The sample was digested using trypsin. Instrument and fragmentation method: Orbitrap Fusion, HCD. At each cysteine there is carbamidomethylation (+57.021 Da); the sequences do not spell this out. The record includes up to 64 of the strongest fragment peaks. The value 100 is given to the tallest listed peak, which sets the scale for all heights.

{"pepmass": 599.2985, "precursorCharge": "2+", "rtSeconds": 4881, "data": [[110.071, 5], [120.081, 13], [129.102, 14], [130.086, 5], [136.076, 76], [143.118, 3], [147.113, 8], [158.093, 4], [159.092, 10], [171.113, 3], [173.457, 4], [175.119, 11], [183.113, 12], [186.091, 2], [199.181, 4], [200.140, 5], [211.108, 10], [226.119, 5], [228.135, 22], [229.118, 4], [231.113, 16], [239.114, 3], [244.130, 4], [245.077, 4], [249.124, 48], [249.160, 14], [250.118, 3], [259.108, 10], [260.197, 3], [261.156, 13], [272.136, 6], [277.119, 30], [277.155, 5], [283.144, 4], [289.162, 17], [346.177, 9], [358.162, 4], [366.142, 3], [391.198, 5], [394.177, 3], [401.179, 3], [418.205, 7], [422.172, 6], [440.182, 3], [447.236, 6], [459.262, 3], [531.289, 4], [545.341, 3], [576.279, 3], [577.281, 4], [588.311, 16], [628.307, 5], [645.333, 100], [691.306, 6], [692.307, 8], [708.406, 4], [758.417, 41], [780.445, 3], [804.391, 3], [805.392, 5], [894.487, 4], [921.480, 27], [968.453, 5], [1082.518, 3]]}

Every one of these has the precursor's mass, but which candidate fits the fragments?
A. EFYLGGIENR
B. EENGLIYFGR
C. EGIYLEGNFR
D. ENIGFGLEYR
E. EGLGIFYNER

A; EFYLGGIENR. Matches (b and y ions) = 10 for A, 1 for B, 1 for C, 1 for D and 2 for E.

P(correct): 99%
Labelled peaks: 175.119 (y1) | 289.162 (y2) | 418.205 (y3) | 531.289 (y4) | 588.311 (y5) | 645.333 (y6) | 758.417 (y7) | 921.480 (y8) | 277.119 (b2) | 440.182 (b3) | 158.093 (y1-NH3) | 272.136 (y2-NH3) | 401.179 (y3-NH3) | 628.307 (y6-NH3) | 259.108 (b2-H2O) | 422.172 (b3-H2O) | 249.124 (a2) | 143.118 (internal-LG-CO) | 171.113 (internal-LG) | 249.160 (internal-YL-CO) | 277.155 (internal-YL) | 120.081 (imm. F) | 136.076 (imm. Y)
Probably co-isolated: LNYLDEWNK (2+), giving 147.113 (y1) | 228.135 (b2) | 261.156 (y2) | 391.198 (b3) | 447.236 (y3) | 576.279 (y4) | 691.306 (y5) | 804.391 (y6)